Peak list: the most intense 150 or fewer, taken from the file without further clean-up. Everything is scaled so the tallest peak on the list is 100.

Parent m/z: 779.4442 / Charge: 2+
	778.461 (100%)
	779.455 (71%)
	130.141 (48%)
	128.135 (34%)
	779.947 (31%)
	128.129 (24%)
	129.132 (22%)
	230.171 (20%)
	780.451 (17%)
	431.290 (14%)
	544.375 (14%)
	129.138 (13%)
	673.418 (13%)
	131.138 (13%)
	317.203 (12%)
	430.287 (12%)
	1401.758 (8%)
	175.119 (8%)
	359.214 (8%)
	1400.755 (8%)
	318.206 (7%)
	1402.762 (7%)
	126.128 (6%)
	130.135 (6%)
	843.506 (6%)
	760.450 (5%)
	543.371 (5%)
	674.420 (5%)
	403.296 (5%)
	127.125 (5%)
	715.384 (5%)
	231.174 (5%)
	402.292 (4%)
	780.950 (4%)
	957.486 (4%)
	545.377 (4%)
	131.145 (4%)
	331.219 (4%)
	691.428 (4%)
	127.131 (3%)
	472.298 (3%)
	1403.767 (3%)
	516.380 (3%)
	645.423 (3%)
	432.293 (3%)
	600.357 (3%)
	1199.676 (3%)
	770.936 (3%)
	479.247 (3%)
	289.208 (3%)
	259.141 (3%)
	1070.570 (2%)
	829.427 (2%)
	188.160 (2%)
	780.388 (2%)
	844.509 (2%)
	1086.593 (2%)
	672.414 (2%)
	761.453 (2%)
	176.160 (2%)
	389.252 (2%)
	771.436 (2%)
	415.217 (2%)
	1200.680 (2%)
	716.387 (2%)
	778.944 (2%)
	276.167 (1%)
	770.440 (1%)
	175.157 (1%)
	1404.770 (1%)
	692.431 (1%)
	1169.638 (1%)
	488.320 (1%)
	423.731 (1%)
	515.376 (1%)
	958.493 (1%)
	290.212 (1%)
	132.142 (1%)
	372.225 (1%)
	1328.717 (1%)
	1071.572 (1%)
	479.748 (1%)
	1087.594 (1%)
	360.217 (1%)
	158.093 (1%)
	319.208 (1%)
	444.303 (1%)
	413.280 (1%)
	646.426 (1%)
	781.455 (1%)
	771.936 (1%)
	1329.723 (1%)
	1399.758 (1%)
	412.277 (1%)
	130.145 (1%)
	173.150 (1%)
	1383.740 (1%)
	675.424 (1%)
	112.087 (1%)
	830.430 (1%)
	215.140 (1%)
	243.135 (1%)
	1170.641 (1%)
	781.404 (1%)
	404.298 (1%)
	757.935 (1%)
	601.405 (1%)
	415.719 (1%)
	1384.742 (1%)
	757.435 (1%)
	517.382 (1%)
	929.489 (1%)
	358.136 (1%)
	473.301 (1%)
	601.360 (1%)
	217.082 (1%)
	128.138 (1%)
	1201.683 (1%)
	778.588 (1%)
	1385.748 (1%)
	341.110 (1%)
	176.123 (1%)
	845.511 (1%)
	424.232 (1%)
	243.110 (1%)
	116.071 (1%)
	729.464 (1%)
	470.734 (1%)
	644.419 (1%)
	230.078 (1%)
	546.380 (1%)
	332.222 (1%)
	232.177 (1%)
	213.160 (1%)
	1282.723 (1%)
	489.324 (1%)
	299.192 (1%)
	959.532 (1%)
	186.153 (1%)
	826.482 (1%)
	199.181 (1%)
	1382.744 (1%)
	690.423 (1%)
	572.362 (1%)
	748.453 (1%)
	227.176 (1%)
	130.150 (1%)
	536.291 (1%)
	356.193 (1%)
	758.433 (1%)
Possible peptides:
  [+229.1629]-ELQDNQIVLTR | secure, 99%
Elemental formula: C64[13C]4H117N18[15N]O22
Neutral mass: 1556.874 Da
Marked peaks: Imm-R-NH3 112.087, tag reporter 126.128, tag reporter 127.125, tag reporter 127.131, tag reporter 128.129, tag reporter 128.135, tag reporter 128.138, tag reporter 129.132, tag reporter 129.138, tag reporter 130.135, tag reporter 130.141, tag reporter 130.145, tag reporter 131.138, tag reporter 131.145, tag reporter M+1 132.142, y1-NH3 158.093, y1 175.119, y1 M+1 176.123, intact tag 230.171, intact tag M+1 231.174, intact tag M+2 232.177, y2-NH3 259.141, y2 276.167, a1 331.219, a1 M+1 332.222, int. NQI 356.193, int. QDN 358.136, b1 359.214, b1 M+1 360.217, y3-NH3 372.225, y3 389.252, a2 444.303, b2 472.298, b2 M+1 473.301, y4 488.320, y4 M+1 489.324, a3 572.362, b3 600.357, b3 M+1 601.360, y5 601.405, b4 715.384, b4 M+1 716.387, y6 729.464, p-H2O^2+ 770.440, p-NH3^2+ 770.936, p-NH3^2+ M+1 771.436, p-NH3^2+ M+2 771.936, p^2+ 779.455, p^2+ M+1 779.947, p^2+ M+2 780.451, p^2+ M+3 780.950, y7-NH3 826.482, b5 829.427, b5 M+1 830.430, y7 843.506, y7 M+1 844.509, y7 M+2 845.511, a6 929.489, b6 957.486, b6 M+1 958.493, b7 1070.570, b7 M+1 1071.572, y9 1086.593, y9 M+1 1087.594, b8 1169.638, b8 M+1 1170.641, y10 1199.676, y10 M+1 1200.680, y10 M+2 1201.683, b9 1282.723

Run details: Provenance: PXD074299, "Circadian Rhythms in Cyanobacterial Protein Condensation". The sample under study is from Synechococcus elongatus PCC 7942 = FACHB-805. Proteolysis: trypsin. The instrument was Orbitrap Fusion Lumos, and the fragmentation method was HCD.